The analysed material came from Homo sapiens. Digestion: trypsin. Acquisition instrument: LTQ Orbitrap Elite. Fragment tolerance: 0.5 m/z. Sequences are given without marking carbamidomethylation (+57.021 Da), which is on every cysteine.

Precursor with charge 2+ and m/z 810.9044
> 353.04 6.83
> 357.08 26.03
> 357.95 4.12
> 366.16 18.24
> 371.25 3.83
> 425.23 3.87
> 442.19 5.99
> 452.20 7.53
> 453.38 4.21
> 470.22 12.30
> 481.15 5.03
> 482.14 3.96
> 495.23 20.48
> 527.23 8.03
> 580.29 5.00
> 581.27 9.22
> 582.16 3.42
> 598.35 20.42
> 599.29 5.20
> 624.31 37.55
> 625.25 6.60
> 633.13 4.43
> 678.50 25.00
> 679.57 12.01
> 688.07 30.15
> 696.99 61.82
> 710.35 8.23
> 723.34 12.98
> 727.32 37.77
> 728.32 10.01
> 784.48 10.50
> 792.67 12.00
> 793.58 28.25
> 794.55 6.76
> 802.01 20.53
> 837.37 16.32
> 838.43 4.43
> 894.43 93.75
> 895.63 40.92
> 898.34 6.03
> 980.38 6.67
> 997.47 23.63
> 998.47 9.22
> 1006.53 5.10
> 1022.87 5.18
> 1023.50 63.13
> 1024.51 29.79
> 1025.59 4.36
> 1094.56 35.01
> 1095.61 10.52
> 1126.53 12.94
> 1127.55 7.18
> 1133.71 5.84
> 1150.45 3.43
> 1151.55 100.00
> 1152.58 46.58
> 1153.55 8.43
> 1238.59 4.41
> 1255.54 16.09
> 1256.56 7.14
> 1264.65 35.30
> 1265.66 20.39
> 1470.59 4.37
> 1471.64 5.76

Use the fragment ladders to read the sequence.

Neutral mass 1619.794 Da (precursor m/z 810.9044, 2+).

We read the y series from the C-terminus, starting from water plus a proton (19.018):
y 366.16: +347.14 = an open gap
y 495.23: +129.07 = E
y 624.31: +129.08 = E
y 723.34: +99.03 = V
y 837.37: +114.03 = N
y 894.43: +57.06 = G
y 1023.50: +129.07 = E
y 1094.56: +71.06 = A
y 1151.55: +56.99 = G
y 1264.65: +113.10 = L/I
How far from the last y ion to MH+? 356.15 = an open gap

The b ladder begins at 1.007 (a proton) and is read from the N-terminus:
b 357.08: +356.07 = an open gap
b 470.22: +113.14 = L/I
b 527.23: +57.01 = G
b 598.35: +71.12 = A
b 727.32: +128.97 = E
b 784.48: +57.16 = G
b 898.34: +113.86 = N
b 997.47: +99.13 = V
b 1126.53: +129.06 = E
b 1255.54: +129.01 = E
b 1470.59: +215.05 = a mass that would fit K/Q + S, or N + T
The last b ion falls 132.20 short of MH+ minus water, which corresponds to an open gap

Sequence with mass gaps: <gap 356.07>LGAEGNVEE<gap 215.05><gap 132.20>. L stands for leucine or isoleucine, which have the same mass.

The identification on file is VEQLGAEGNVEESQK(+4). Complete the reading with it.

- VEQ: calculated 356.170, observed 356.07
- SQ: calculated 215.091, observed 215.05
- K(+4): calculated 132.120, observed 132.20
The whole peptide comes to 1619.794 Da, against 1619.794 measured.

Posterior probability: 0.99
Fragment matches: 1151.55 (y11), 894.43 (y8), 1023.50 (y9), 696.99 (y13(2+)), 1152.58 (y11+i), 727.32 (b7), 624.31 (y5), 1264.65 (y12), 1094.56 (y10), 688.07 (y13-H2O(2+)), 1024.51 (y9+i), 357.08 (b3), 997.47 (b10), 802.01 (prec-H2O(2+)), 495.23 (y4), 598.35 (b6), 1265.66 (y12+i), 366.16 (y3), 837.37 (y7), 1255.54 (b12), 723.34 (y6), 1126.53 (b11), 470.22 (b4), 1095.61 (y10+i), 784.48 (b8), 728.32 (b7+i), 581.27 (b6-NH3), 998.47 (b10+i), 710.35 (b7-NH3), 527.23 (b5), 452.20 (b4-H2O), 1127.55 (b11+i), 1256.56 (b12+i), 980.38 (b10-NH3), 625.25 (y5+i), 898.34 (b9), 442.19 (a4), 599.29 (b6+i), 1006.53 (y9-NH3), 580.29 (b6-H2O), 838.43 (y7+i), 1238.59 (b12-NH3), 1470.59 (b14), 357.95 (b3+i), 582.16 (b6-NH3+i)